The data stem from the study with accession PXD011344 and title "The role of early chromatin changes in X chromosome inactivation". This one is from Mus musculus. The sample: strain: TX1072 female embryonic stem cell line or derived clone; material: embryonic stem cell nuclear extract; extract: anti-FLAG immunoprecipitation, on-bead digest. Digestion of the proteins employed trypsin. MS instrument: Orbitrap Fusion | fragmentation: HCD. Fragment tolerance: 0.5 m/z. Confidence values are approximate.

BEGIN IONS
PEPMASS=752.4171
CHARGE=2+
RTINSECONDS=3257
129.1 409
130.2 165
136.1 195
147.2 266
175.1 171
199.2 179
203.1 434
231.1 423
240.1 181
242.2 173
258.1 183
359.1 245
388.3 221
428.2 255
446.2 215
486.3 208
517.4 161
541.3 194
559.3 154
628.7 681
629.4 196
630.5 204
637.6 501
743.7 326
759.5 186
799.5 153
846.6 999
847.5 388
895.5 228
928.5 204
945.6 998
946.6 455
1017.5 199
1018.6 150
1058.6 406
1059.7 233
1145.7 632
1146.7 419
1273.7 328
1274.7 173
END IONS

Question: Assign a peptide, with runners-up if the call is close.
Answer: TEQSLVSELEKLK
Assignment confidence: 0.99
Alternatives: n/a

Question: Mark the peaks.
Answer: 129.1 (y1-H2O); 147.2 (y1); 203.1 (a2); 231.1 (b2); 242.2 (y2-H2O); 359.1 (b3); 388.3 (y3); 428.2 (b4-H2O); 446.2 (b4); 517.4 (y4); 541.3 (b5-H2O); 559.3 (b5); 630.5 (y5); 637.6 (y11²⁺); 743.7 (precursor-H2O²⁺); 759.5 (y6); 846.6 (y7); 847.5 (y7 M+1); 928.5 (y8-NH3); 945.6 (y8); 946.6 (y8 M+1); 1058.6 (y9); 1059.7 (y9 M+1); 1145.7 (y10); 1146.7 (y10 M+1); 1273.7 (y11); 1274.7 (y11 M+1)

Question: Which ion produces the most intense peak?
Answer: The peak at m/z 846.6 is y7: the last 7 residues (SELEKLK), charge 1+.